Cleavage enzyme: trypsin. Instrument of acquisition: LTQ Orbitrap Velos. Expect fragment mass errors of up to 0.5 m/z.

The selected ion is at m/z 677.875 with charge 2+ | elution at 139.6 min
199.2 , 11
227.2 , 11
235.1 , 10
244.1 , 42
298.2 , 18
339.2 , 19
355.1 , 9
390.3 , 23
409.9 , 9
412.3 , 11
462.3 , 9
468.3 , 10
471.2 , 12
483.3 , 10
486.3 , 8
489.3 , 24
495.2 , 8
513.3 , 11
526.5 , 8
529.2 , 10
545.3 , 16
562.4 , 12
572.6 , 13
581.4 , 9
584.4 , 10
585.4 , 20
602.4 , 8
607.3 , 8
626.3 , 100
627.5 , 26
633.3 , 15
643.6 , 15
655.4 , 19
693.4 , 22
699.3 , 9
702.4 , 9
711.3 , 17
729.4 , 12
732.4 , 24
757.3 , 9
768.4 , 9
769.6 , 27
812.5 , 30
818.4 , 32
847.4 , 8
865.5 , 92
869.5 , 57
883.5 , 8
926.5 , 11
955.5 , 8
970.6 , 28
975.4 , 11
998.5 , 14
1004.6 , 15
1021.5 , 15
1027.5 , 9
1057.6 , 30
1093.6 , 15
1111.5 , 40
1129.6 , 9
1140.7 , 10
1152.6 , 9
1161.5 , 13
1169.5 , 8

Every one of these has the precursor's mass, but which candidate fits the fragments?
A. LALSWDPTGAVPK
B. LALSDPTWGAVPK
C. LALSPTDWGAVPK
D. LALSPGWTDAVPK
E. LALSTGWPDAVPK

Best fit: E
Matching b and y ions: 9 for A, 8 for B, 8 for C, 7 for D and 12 for E.

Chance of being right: 0.99
Explained peaks:
mz,ion
244.1,y2
626.3,y6
812.5,y7
869.5,y8
970.6,y9
1057.6,y10
298.2,b3
486.3,b5
729.4,b7
1111.5,b11
1152.6,y11-H2O
468.3,b5-H2O
1093.6,b11-H2O
529.2,y5 or y10²⁺